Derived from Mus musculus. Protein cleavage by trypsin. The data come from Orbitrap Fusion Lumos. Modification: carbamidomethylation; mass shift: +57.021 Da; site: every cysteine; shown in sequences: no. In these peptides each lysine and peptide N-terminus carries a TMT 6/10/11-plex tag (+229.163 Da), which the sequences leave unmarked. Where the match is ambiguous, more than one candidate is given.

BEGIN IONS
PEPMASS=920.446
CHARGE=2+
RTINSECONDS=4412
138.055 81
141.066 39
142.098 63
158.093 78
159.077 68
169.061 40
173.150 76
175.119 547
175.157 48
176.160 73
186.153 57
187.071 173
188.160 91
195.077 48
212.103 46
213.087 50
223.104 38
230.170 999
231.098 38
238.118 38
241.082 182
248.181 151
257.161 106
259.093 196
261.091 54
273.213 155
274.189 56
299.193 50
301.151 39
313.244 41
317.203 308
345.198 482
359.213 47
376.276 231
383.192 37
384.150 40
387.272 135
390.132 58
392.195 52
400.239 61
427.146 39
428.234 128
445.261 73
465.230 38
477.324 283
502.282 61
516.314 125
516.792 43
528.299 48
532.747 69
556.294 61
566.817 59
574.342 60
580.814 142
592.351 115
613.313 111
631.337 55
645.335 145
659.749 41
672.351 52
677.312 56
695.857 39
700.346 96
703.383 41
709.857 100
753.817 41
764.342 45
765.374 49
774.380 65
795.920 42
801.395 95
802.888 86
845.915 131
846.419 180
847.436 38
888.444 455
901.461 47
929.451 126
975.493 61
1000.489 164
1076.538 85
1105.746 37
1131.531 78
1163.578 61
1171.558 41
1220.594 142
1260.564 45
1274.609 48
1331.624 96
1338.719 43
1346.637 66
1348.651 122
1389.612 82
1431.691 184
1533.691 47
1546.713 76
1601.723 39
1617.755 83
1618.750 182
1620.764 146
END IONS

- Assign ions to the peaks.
  158.093,y1-17
175.119,y1
230.170,intact tag
257.161,y2-17
274.189,y2
301.151,internal TQA
317.203,a1
345.198,b1
387.272,y3
390.132,internal MEE
428.234,b2-64
516.314,y4
556.294,b3-64
613.313,b4-64
677.312,b4
700.346,b5-64
764.342,b5
801.395,b6-64
847.436,y7
888.444,prec-64^2
929.451,b7-64
975.493,y8
1000.489,b8-64
1076.538,y9
1131.531,b9-64
1163.578,y10
1220.594,y11
1331.624,y12-17
1348.651,y12
1389.612,b11-64
1431.691,y13-64

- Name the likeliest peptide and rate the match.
  DM(+15.99)QGSTQAMEEIVR (prob. 99%)

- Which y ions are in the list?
  y1, y2, y3, y4, y7, y8, y9, y10, y11 and y12.

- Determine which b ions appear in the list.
  b1, b4 and b5.

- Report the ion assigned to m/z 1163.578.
  m/z 1163.578 is assigned as y10, that is, the last 10 residues (STQAMEEIVR), charge 1+.